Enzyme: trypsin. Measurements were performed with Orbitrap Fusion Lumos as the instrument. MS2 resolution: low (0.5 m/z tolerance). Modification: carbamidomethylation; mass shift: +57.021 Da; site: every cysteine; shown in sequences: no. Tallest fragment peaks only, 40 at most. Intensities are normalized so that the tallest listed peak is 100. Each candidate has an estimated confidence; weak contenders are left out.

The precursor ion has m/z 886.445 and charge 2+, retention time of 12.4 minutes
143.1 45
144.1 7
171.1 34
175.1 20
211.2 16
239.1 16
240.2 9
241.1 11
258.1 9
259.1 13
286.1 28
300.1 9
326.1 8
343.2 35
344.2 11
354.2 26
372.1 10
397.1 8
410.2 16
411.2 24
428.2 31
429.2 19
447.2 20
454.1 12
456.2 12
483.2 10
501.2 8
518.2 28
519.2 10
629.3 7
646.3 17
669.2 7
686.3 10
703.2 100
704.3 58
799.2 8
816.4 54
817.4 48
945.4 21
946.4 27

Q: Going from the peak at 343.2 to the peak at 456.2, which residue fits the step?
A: The residue matching the gap of 113.0 is leucine or isoleucine (L/I), residue mass 113.1.

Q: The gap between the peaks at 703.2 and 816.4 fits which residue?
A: The gap amounts to 113.2; the matching residue is leucine or isoleucine (L/I) at residue mass 113.1.

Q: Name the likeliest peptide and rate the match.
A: GLDGIEELEIGQAGSQR
Estimated confidence: very strong, 99%

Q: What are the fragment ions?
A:
143.1 → a2
171.1 → b2
175.1 → y1
258.1 → a3
286.1 → b3
326.1 → b4-NH3
343.2 → b4
372.1 → y3-H2O
428.2 → a5
447.2 → y4
456.2 → b5
501.2 → y5-NH3
518.2 → y5
519.2 → y5 iso1
629.3 → y6-NH3
646.3 → y6
686.3 → a7 or y7-NH3
703.2 → y7
704.3 → y7 iso1
816.4 → y8
945.4 → y9

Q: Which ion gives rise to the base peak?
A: The peak at m/z 703.2 belongs to y7, i.e. the last 7 residues (GQAGSQR), charge 1+.

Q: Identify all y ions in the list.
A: y1, y4, y5, y6, y7, y8 and y9.